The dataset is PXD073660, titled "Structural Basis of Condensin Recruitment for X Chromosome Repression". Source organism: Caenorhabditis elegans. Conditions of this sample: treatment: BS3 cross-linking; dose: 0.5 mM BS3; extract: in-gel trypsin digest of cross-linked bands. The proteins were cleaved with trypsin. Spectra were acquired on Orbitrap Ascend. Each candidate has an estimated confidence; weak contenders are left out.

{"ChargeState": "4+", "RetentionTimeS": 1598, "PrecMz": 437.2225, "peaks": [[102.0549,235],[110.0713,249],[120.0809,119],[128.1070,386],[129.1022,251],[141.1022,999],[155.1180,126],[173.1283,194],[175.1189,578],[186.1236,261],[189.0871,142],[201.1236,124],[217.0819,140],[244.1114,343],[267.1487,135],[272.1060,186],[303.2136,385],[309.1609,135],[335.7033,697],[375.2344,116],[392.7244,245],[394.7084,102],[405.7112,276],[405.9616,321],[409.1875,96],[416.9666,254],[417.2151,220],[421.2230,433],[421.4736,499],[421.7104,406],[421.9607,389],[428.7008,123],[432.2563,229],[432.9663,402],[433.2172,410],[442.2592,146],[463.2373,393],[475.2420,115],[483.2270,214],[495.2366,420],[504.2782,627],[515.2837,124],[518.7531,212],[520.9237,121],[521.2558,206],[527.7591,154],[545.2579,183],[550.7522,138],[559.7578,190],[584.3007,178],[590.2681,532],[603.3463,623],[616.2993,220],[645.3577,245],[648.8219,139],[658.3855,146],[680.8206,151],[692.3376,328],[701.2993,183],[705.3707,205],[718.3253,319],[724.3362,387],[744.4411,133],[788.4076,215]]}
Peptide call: K[Carbamidomethyl]LSELEHM[Oxidation]C[Carbamidomethyl]LEKR (0.70) or [Carbamidomethyl]-KLSELEHM[Oxidation]C[Carbamidomethyl]LEKR (0.15)
Same sequence; the site is what is uncertain.
Protein's organism: Caenorhabditis elegans
Fragment assignments for the leading candidate: 141.1022 -> b2-H2O++, 175.1189 -> y1, 421.4736 -> prec-CH4SO++++ iso1, 421.2230 -> prec-CH4SO++++, 495.2366 -> y7++, 433.2172 -> prec-NH3++++ iso1, 432.9663 -> prec-NH3++++, 463.2373 -> y7-CH4SO++, 724.3362 -> y11++, 303.2136 -> y2, 692.3376 -> y11-CH4SO++, 110.0713 -> imm(H), 102.0549 -> imm(E), 432.2563 -> y3, 616.2993 -> y9++, 788.4076 -> y6-CH4SO, 483.2270 -> y11+++, 521.2558 -> b8++, 705.3707 -> y5, 559.7578 -> y8++, 584.3007 -> y9-CH4SO++, 527.7591 -> y8-CH4SO++, 680.8206 -> y10++, 648.8219 -> y10-CH4SO++, 550.7522 -> y8-H2O++, 515.2837 -> b4, 520.9237 -> y12+++